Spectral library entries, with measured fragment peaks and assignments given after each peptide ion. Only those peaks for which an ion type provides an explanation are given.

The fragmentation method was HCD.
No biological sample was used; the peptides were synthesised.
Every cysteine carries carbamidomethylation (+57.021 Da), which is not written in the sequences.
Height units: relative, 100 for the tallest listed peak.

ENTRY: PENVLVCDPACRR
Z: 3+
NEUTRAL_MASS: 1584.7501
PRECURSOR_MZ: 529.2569
m/z        INTENSITY  Ion
175.1189   3          y1
199.1076   17         a2
227.1026   24         b2
330.1737   82         y5²⁺
341.1452   11         b3
412.2189   7          a4
440.2133   11         b4
467.7033   5          y7²⁺
472.2587   3          internal-VLVC
517.2363   15         y8²⁺
523.2520   9          prec-H2O³⁺
523.5835   20         prec-NH3³⁺
525.3046   3          a5
553.2978   5          b5
573.7786   39         y9²⁺
623.3137   18         y10²⁺
652.3665   4          b6
659.3381   6          y5
680.3340   100        y11²⁺
744.8556   49         y12²⁺
927.4250   10         b8
//
Probability: 99%

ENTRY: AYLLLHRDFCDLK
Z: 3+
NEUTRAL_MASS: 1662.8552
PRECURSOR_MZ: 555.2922
m/z        INTENSITY  Ion
120.0803   9          Imm-F
129.1022   14         y1-H2O
136.0751   9          Imm-Y
147.1118   8          y1
207.1130   27         a2
235.1103   18         b2
260.1967   51         y2
348.1927   14         b3
477.2606   14         y11³⁺
531.6142   12         y12³⁺
602.3008   27         y9²⁺
658.8439   44         y10²⁺
702.8408   98         b11²⁺
715.3860   100        y11²⁺
796.9150   9          y12²⁺
//
Probability: 99%

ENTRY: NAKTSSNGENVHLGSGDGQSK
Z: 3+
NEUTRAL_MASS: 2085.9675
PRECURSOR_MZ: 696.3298
m/z        INTENSITY  Ion
102.0543   7          Imm-E
110.0713   39         Imm-H
129.1022   100        y1-H2O
130.0857   12         y1-NH3
147.1122   11         y1
158.0925   30         a2
186.0869   15         b2
200.1387   9          internal-AK
234.1447   31         y2
251.1507   10         internal-HL
297.1550   10         b3-NH3
314.1836   6          b3
415.2305   13         b4
419.2254   32         y4
493.2359   10         y10²⁺
591.2712   12         y6
611.7729   7          b12-NH3²⁺
620.2892   7          b12²⁺
678.3074   10         y7
717.3204   8          y8-H2O
718.3008   7          y8-NH3
735.3268   61         y8
793.3756   8          y16²⁺
836.8779   14         y17²⁺
848.4119   40         y9
878.8970   7          y18-NH3²⁺
887.3936   12         y18²⁺
985.4579   32         y10
1003.4413  10         b10
1084.5343  8          y11
//
Probability: 99%

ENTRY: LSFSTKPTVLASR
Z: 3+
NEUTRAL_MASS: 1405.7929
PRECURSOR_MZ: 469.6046
m/z        INTENSITY  Ion
120.0810   6          Imm-F
173.1286   13         a2
201.1234   21         b2
207.1127   1          internal-SF-CO
223.6397   4          y4²⁺
230.1504   2          internal-TK
235.1074   1          internal-SF
262.1513   2          y2
330.1814   4          b3-H2O
333.1881   8          y3
372.2244   3          y7²⁺
402.8997   7          y11³⁺
435.2284   1          b4
436.2732   2          y8²⁺
446.2731   9          y4
463.6020   10         prec-H2O³⁺
486.7961   5          y9²⁺
521.3046   1          y10-H2O²⁺
530.3116   28         y10²⁺
545.3417   2          y5
594.8406   6          y11-H2O²⁺
603.8457   100        y11²⁺
638.3566   7          y12-H2O²⁺
646.3860   1          y6
647.3618   65         y12²⁺
743.4406   10         y7
761.4197   1          b7
862.4666   1          b8
961.5369   3          b9
//
Probability: 99%

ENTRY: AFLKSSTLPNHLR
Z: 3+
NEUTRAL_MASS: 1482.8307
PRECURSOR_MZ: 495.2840
m/z        INTENSITY  Ion
120.0802   4          Imm-F
175.1185   4          y1
191.1176   13         a2
219.1131   14         b2
288.2036   4          y2
318.6823   100        y5²⁺
332.1968   4          b3
375.2232   5          y6²⁺
415.7396   6          b8-H2O²⁺
422.5832   11         y11³⁺
425.2582   7          y3
471.6024   7          y12³⁺
473.2678   4          b9²⁺
489.2851   16         prec-H2O³⁺
489.6126   40         prec-NH3³⁺
512.7813   15         y9²⁺
539.3052   11         y4
576.8287   23         y10²⁺
633.3707   30         y11²⁺
636.3575   81         y5
717.3928   17         b7-H2O
735.4048   32         b7
830.4728   5          b8-H2O
848.4875   25         b8
//
Probability: 99%